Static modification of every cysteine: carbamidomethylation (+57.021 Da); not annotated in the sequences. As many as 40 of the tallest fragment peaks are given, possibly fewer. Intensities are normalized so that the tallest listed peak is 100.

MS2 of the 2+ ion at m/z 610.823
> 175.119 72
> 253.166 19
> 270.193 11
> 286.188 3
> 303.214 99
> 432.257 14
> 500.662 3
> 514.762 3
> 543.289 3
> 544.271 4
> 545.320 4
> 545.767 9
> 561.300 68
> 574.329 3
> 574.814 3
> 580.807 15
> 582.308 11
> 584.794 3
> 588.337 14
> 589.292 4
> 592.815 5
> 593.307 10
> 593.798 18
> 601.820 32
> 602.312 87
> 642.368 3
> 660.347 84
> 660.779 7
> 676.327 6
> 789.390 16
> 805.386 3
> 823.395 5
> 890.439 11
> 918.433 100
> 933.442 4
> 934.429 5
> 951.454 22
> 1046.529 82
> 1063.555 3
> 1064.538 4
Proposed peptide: LRQFDEEKR
ID confidence: 99%
Runners-up: nothing close
Mods: none | Formula: C52H85N17O17 | Source protein: Acetyl-CoA carboxylase ACC1 (ACC1, S8FE00) | Location: 1388-1396 | Residues whose order the peaks leave open: L1-R2
Explained peaks:
> 175.119 72 y1
> 253.166 19 b2-NH3
> 270.193 11 b2
> 286.188 3 y2-NH3
> 303.214 99 y2
> 432.257 14 y3
> 500.662 3 unknown
> 514.762 3 b8-H2O(2+)
> 543.289 3 y4-H2O
> 544.271 4 y4-NH3
> 545.320 4 b4
> 545.767 9 y8-NH3(2+)
> 561.300 68 y4
> 574.329 3 unknown
> 574.814 3 unknown
> 580.807 15 unknown
> 582.308 11 unknown
> 584.794 3 unknown
> 588.337 14 unknown
> 589.292 4 unknown
> 592.815 5 unknown
> 593.307 10 unknown
> 593.798 18 unknown
> 601.820 32 prec-H2O(2+)
> 602.312 87 prec-NH3(2+)
> 642.368 3 unknown
> 660.347 84 b5
> 660.779 7 unknown
> 676.327 6 y5
> 789.390 16 b6
> 805.386 3 y6-H2O
> 823.395 5 y6
> 890.439 11 a7
> 918.433 100 b7
> 933.442 4 y7-H2O
> 934.429 5 y7-NH3
> 951.454 22 y7
> 1046.529 82 b8
> 1063.555 3 unknown
> 1064.538 4 unknown

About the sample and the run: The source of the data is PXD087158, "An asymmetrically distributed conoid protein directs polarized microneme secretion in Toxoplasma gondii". Derived from Toxoplasma gondii ME49. Sample details: extract: streptavidin enrichment of biotinylated proteins, in-gel tryptic digest. Digest: trypsin.